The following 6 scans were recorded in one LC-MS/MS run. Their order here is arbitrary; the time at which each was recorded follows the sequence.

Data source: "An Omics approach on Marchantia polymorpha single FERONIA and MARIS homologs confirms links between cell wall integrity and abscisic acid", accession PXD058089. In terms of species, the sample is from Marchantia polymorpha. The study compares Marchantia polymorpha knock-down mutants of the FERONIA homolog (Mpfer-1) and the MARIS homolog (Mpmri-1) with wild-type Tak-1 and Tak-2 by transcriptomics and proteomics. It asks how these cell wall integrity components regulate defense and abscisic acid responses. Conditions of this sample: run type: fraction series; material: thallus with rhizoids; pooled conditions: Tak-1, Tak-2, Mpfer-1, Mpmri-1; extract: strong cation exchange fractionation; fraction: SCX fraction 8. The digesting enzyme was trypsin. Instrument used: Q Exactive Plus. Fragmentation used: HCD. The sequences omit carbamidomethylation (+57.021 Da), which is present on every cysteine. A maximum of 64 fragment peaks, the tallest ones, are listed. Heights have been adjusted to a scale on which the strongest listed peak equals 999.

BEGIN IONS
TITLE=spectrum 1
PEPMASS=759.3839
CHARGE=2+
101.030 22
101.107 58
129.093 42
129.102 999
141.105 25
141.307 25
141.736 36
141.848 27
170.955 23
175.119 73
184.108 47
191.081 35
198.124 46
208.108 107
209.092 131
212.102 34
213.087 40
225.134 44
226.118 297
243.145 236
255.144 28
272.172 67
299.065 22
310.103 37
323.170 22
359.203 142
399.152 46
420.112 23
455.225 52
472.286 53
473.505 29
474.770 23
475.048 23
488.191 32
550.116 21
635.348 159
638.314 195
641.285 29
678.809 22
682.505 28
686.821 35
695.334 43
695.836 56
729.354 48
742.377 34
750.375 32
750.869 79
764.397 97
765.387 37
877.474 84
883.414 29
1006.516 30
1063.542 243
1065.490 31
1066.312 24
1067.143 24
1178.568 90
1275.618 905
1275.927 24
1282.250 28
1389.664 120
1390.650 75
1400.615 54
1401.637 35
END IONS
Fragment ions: 175.119 -> y(1) +R; 272.172 -> y(2) +P; 359.203 -> y(3) +S; 472.286 -> y(4) +L; 635.348 -> y(5) +Y; 764.397 -> y(6) +E; 877.474 -> y(7) +L; 1006.516 -> y(8) +E; 1063.542 -> y(9) +G; 1178.568 -> y(10) +D; 1275.618 -> y(11) +P; 638.314 -> y(11)++; 1389.664 -> y(12) +N; 695.334 -> y(12)++; 243.145 -> b(2) +KN; 455.225 -> b(4) +PD; 641.285 -> b(6) +GE; 883.414 -> b(8) +LE; 255.144 -> y(2)-NH3; 686.821 -> y(12)-NH3++; 225.134 -> b(2)-H2O; 226.118 -> b(2)-NH3; 323.170 -> b(3)-NH3; 101.107 -> a(1); 750.375 -> prec-H2O++; 750.869 -> prec-NH3++; 184.108 -> internal NP-CO; 212.102 -> internal NP; 213.087 -> internal PD; 399.152 -> internal PDGE; 695.836 -> y(12)++ iso1
Suggested sequence: KNPDGELEYLSPR
Assignment confidence: almost certain
Close rivals: n/a
Eluted at 56.5 min

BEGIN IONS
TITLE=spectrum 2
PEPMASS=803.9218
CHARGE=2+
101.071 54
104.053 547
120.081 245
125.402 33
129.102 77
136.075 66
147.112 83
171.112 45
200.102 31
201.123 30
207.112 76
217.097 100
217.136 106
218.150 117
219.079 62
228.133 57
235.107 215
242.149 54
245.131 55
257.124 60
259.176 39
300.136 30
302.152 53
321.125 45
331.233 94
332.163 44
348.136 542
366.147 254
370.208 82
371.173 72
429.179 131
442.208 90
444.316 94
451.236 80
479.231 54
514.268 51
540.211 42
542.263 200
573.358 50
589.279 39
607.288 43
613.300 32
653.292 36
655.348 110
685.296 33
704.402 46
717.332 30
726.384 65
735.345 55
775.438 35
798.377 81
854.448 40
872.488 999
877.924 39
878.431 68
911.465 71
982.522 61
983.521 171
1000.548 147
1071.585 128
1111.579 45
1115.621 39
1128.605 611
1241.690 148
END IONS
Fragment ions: 147.112 -> y(1) +K; 218.150 -> y(2) +A; 331.233 -> y(3) +I; 444.316 -> y(4) +I; 573.358 -> y(5) +E; 704.402 -> y(6) +M; 775.438 -> y(7) +A; 872.488 -> y(8) +P; 1000.548 -> y(9) +Q; 1071.585 -> y(10) +A; 1128.605 -> y(11) +G; 1241.690 -> y(12) +L; 235.107 -> b(2) +FS; 366.147 -> b(3) +M; 479.231 -> b(4) +L; 607.288 -> b(6) +GA; 735.345 -> b(7) +Q; 129.102 -> y(1)-H2O; 201.123 -> y(2)-NH3; 983.521 -> y(9)-NH3; 1111.579 -> y(11)-NH3; 217.097 -> b(2)-H2O; 348.136 -> b(3)-H2O; 589.279 -> b(6)-H2O; 717.332 -> b(7)-H2O; 207.112 -> a(2); 451.236 -> a(4); 171.112 -> internal LG; 200.102 -> internal AQ; 217.136 -> internal ML-CO; 219.079 -> internal SM; 242.149 -> internal LGA; 245.131 -> internal ML; 257.124 -> internal GAQ; 300.136 -> internal PAM; 302.152 -> internal MLG; 332.163 -> internal SML; 370.208 -> internal LGAQ; 429.179 -> internal PAME; 542.263 -> internal PAMEI; 655.348 -> internal PAMEII; 101.071 -> immonium Q; 104.053 -> immonium M; 120.081 -> immonium F
Suggested sequence: FSMLGAQPAMEIIAK
Assignment confidence: almost certain
Close rivals: n/a
Eluted at 86.8 min

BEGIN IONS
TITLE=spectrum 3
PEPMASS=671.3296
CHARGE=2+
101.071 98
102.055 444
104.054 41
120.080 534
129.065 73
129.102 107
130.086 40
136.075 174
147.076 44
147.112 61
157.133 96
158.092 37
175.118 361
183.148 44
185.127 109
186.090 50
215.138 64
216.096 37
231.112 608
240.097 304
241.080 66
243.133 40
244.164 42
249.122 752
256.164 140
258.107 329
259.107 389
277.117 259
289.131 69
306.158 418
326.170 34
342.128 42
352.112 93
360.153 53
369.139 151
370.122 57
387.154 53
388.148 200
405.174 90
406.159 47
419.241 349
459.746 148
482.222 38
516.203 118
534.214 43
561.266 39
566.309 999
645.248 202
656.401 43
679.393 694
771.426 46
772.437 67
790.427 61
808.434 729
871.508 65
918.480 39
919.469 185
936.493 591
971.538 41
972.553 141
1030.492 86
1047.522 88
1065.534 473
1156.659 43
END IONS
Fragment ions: 175.118 -> y(1) +R; 306.158 -> y(2) +M; 419.241 -> y(3) +I; 566.309 -> y(4) +F; 679.393 -> y(5) +I; 808.434 -> y(6) +E; 936.493 -> y(7) +Q; 1065.534 -> y(8) +E; 277.117 -> b(2) +EF; 406.159 -> b(3) +E; 534.214 -> b(4) +Q; 158.092 -> y(1)-NH3; 289.131 -> y(2)-NH3; 790.427 -> y(6)-H2O; 918.480 -> y(7)-H2O; 919.469 -> y(7)-NH3; 459.746 -> y(7)-H2O++; 1047.522 -> y(8)-H2O; 259.107 -> b(2)-H2O; 388.148 -> b(3)-H2O; 516.203 -> b(4)-H2O; 645.248 -> b(5)-H2O; 102.055 -> a(1); 249.122 -> a(2); 215.138 -> internal EI-CO; 240.097 -> internal EQ-H2O; 243.133 -> internal EI; 258.107 -> internal EQ; 405.174 -> internal FEQ; 101.071 -> immonium Q; 104.054 -> immonium M; 120.080 -> immonium F
Suggested sequence: EFEQEIFIMR
Assignment confidence: almost certain
Close rivals: n/a
Eluted at 83.4 min

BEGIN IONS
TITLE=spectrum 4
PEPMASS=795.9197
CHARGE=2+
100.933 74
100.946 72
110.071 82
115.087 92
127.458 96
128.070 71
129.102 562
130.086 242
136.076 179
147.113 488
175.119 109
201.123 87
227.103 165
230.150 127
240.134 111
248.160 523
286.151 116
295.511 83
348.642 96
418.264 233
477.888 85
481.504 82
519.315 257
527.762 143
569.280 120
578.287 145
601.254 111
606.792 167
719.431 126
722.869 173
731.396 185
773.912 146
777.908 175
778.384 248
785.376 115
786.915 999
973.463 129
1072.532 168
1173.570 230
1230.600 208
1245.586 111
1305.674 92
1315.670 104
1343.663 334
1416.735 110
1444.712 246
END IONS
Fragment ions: 147.113 -> y(1) +K; 248.160 -> y(2) +T; 418.264 -> y(4) +GL; 519.315 -> y(5) +T; 719.431 -> y(7) +TV; 1305.674 -> y(13); 731.396 -> y(14)++ +R; 286.151 -> b(2) +ER; 601.254 -> b(5) +GEE; 785.376 -> b(7) +LA; 973.463 -> b(9) +ST; 1072.532 -> b(10) +V; 1173.570 -> b(11) +T; 1230.600 -> b(12) +G; 1343.663 -> b(13) +L; 1444.712 -> b(14) +T; 722.869 -> b(14)++; 129.102 -> y(1)-H2O; 130.086 -> y(1)-NH3; 230.150 -> y(2)-H2O; 527.762 -> b(10)-H2O++; 578.287 -> b(11)-H2O++; 606.792 -> b(12)-H2O++; 1416.735 -> a(14); 786.915 -> prec-H2O++; 201.123 -> internal TV
Suggested sequence: ERGEELASTVTGLTK
Assignment confidence: almost certain
Close rivals: n/a
Eluted at 62.1 min

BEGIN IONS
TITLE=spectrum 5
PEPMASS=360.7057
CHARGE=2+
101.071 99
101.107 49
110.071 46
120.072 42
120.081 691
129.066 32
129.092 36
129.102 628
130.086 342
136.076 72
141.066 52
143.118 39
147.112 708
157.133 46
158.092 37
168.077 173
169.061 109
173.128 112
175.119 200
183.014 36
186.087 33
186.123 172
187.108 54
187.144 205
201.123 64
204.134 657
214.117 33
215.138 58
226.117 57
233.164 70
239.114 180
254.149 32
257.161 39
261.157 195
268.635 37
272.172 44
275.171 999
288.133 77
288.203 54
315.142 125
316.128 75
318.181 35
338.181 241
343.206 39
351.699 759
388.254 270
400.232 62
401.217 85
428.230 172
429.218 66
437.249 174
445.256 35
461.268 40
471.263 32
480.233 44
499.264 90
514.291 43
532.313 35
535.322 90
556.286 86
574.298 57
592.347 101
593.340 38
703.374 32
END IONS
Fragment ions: 147.112 -> y(1) +K; 204.134 -> y(2) +G; 275.171 -> y(3) +A; 388.254 -> y(4) +L; 535.322 -> y(5) +F; 592.347 -> y(6) +G; 186.087 -> b(2) +QG; 574.298 -> b(6); 129.102 -> y(1)-H2O; 130.086 -> y(1)-NH3; 186.123 -> y(2)-H2O; 187.108 -> y(2)-NH3; 257.161 -> y(3)-H2O; 168.077 -> b(2)-H2O; 169.061 -> b(2)-NH3; 315.142 -> b(3)-H2O; 316.128 -> b(3)-NH3; 428.230 -> b(4)-H2O; 499.264 -> b(5)-H2O; 556.286 -> b(6)-H2O; 101.071 -> a(1); 158.092 -> a(2); 351.699 -> prec-H2O++; 129.066 -> internal AG; 233.164 -> internal FL-CO; 261.157 -> internal FL; 318.181 -> internal GFL; 101.107 -> immonium K; 120.081 -> immonium F
Suggested sequence: QGFLAGK
Assignment confidence: almost certain
Close rivals: n/a
Eluted at 30.0 min

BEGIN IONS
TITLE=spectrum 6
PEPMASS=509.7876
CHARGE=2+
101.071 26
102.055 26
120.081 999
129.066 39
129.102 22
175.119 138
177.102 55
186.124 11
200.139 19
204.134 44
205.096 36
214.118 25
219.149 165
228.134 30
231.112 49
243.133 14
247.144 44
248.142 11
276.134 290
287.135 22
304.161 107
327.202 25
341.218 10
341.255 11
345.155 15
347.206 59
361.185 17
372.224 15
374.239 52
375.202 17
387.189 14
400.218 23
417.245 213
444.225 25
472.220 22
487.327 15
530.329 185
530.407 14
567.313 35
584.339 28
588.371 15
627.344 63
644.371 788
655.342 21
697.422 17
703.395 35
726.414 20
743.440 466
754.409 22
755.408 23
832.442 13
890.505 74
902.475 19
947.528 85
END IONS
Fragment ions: 175.119 -> y(1) +R; 304.161 -> y(2) +E; 417.245 -> y(3) +I; 530.329 -> y(4) +L; 644.371 -> y(5) +N; 743.440 -> y(6) +V; 372.224 -> y(6)++; 890.505 -> y(7) +F; 947.528 -> y(8) +G; 129.066 -> b(2) +AG; 276.134 -> b(3) +F; 375.202 -> b(4) +V; 287.135 -> y(2)-NH3; 400.218 -> y(3)-NH3; 627.344 -> y(5)-NH3; 726.414 -> y(6)-NH3; 472.220 -> b(5)-NH3; 101.071 -> a(2); 248.142 -> a(3); 347.206 -> a(4); 177.102 -> internal GF-CO; 186.124 -> internal VN-CO; 200.139 -> internal NL-CO; 205.096 -> internal GF; 214.118 -> internal VN; 219.149 -> internal FV-CO; 228.134 -> internal NL; 243.133 -> internal IE; 247.144 -> internal FV; 327.202 -> internal VNL; 341.218 -> internal NLI; 361.185 -> internal FVN; 102.055 -> immonium E; 120.081 -> immonium F
Suggested sequence: AGFVNLIER
Assignment confidence: almost certain
Close rivals: n/a
Probable second peptide in the scan: KLVENIEDTIGIGK [z=3] - 204.134 -> y(2); 341.255 -> b(3); 374.239 -> y(4); 487.327 -> y(5); 584.339 -> b(5); 588.371 -> y(6); 697.422 -> b(6); 703.395 -> y(7); 832.442 -> y(8)
Eluted at 75.7 min